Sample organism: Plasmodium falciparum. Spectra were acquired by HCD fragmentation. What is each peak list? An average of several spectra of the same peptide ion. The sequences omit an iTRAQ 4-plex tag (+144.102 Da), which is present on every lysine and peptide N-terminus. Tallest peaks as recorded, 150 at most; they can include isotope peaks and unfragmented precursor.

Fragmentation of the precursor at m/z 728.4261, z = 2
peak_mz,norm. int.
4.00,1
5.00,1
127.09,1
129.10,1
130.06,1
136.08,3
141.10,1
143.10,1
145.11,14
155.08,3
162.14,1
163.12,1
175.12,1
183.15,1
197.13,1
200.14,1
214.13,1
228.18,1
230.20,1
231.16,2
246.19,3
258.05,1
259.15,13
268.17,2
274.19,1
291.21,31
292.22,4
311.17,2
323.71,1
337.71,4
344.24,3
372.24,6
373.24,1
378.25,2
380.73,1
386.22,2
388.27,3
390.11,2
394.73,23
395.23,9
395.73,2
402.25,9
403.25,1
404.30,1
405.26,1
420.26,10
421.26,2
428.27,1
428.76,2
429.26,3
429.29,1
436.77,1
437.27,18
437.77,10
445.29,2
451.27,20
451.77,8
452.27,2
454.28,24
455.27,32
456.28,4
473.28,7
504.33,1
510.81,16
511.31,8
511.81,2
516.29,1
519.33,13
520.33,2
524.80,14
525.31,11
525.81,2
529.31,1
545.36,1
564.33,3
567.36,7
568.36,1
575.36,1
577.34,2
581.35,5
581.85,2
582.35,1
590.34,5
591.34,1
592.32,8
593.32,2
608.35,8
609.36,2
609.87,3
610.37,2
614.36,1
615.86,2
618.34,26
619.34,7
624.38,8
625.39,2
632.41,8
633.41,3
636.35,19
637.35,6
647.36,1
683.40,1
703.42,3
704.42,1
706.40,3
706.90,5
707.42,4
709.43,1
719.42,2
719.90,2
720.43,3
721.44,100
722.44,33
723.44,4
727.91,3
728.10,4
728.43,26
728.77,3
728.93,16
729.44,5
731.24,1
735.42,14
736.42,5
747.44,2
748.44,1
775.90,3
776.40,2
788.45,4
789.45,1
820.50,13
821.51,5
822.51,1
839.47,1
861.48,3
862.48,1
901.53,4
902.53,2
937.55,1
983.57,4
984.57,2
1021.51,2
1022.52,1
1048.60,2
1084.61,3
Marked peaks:
internal PG-CO 127.09
imm Y 136.08
whole tag 145.11
internal PG 155.08
internal VP 197.13
a1 231.16
b1 259.15
internal PGL 268.17
y1-NH3 274.19
y1 291.21
y1 13C 292.22
a2 344.24
b2 372.24
b2 13C 373.24
y6-NH3²⁺ 402.25
a3 445.29
y2 454.28
b3-H2O 455.27
b3-H2O 13C 456.28
b3 473.28
y3 567.36
y3 13C 568.36
a4 608.35
a4 13C 609.36
b4-H2O 618.34
b4-H2O 13C 619.34
y4 624.38
y4 13C 625.39
b4 636.35
b4 13C 637.35
a5 707.42
prec-H2O²⁺ 719.42
y5 721.44
y5 13C 722.44
y5 13C2 723.44
prec²⁺ 728.43
prec²⁺ 13C 728.93
prec²⁺ 13C2 729.44
b5 735.42
b5 13C 736.42
y6 820.50
y6 13C 821.51
y6 13C2 822.51
y7 983.57
y7 13C 984.57
y8 1084.61
Putative peptide: NITYVPGLYK (secure, 99%)
Modifications: only the fixed ones
Formula: C64[13C]6H110N14[15N]2O17
Matched intensity: 60%
Bond coverage: 9 of 9